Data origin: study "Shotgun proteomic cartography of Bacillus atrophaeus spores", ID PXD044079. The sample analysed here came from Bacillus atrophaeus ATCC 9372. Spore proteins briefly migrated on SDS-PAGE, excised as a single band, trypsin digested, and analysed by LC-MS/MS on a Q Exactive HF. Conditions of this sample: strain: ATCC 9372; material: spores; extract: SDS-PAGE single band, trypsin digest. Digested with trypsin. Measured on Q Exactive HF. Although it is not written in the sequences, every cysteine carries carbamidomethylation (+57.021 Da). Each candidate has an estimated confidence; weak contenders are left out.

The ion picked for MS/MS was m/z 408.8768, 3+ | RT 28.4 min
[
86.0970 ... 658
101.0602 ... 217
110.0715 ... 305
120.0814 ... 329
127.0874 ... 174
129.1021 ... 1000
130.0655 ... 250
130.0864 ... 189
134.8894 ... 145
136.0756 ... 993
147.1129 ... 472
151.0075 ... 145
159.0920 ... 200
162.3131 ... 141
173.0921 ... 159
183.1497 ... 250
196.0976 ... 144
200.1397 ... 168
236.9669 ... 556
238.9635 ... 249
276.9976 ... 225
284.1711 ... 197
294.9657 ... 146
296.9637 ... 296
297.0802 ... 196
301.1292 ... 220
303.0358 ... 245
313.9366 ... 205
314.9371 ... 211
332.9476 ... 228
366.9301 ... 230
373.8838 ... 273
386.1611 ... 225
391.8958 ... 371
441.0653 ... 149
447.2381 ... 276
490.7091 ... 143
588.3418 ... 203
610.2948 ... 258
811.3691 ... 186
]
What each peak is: 147.11 [y1 +K] | 284.17 [y2 +H] | 447.24 [y3 +Y] | 610.29 [y4 +Y] | 811.37 [y6 +SN] | 129.10 [y1-H2O] | 130.09 [y1-NH3] | 490.71 [y7-NH3^2+] | 110.07 [immonium H] | 136.08 [immonium Y] | 159.09 [immonium W]
Assignment: KVWSNYYHK
Posterior probability: 99%
Modified residues: none
Chemical formula: C59H81N15O14
Monoisotopic mass: 1223.6087 Da
Precursor mass error: -0.1 ppm
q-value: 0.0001
Protein: Lactococcin 972 family bacteriocin (BATR1942_20265, A0ABN3ZK52)
Position in protein: 74-82
Species: Bacillus atrophaeus
Precursor neutral mass: 1223.609 Da